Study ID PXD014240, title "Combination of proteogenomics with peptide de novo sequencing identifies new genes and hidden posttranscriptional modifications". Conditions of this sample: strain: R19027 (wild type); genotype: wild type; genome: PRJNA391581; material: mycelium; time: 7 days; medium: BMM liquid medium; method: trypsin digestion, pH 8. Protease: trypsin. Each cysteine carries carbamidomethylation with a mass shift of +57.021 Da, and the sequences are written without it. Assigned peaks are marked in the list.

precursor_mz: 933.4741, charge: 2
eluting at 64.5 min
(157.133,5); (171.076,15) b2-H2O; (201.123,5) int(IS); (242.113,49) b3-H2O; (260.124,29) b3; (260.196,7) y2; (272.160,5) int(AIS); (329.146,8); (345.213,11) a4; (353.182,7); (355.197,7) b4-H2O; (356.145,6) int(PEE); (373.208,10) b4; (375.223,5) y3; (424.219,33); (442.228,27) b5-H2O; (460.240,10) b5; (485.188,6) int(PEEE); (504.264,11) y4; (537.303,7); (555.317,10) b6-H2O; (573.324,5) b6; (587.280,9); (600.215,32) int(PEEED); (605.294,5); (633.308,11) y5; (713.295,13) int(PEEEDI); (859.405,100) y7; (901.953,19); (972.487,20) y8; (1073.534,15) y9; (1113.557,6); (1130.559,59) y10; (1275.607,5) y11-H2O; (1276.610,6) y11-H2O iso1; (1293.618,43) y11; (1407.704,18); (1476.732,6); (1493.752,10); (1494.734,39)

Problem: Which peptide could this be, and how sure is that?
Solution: STAISLYGTLPEEEDIK (0.99)

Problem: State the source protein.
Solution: Elongation factor 2 (SMACR_00852, A0A8S9A7J5), residues 72 to 88.

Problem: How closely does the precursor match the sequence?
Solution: The computed m/z is 933.4726; the error is therefore +1.6 ppm.

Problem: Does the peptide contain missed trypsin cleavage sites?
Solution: None.